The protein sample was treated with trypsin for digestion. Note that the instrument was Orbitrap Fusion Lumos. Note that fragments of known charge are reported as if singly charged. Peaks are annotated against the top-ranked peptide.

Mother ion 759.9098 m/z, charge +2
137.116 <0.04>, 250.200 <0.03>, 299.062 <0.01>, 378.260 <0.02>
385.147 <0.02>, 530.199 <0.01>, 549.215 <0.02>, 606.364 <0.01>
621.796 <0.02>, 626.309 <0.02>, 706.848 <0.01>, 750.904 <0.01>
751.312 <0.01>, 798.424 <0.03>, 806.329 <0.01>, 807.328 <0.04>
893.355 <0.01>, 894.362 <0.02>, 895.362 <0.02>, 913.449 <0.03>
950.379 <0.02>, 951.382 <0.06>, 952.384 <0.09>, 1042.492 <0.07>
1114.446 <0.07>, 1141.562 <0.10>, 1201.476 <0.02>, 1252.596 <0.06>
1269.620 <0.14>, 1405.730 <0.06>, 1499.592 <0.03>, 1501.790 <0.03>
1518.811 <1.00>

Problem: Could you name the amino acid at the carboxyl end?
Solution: R = arginine.

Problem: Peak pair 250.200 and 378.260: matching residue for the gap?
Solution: Subtraction gives 128.060, which matches the residue mass of glutamine (Q) (128.059).

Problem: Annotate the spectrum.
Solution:
798.424	y6
913.449	y7
1042.492	y8
1141.562	y9
1269.620	y10
1405.730	y11
250.200	b2
378.260	b3
606.364	b5
1252.596	y10-NH3
626.309	y10-H2O^2
750.904	parent-H2O^2
1518.811	parent

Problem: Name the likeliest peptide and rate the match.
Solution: LK[Label:13C(6)15N(2)]QVEDEK[Label:13C(6)15N(2)]NSFR[Label:13C(6)15N(4)] (99%)

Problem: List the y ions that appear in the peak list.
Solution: y6, y7, y8, y9, y10 and y11.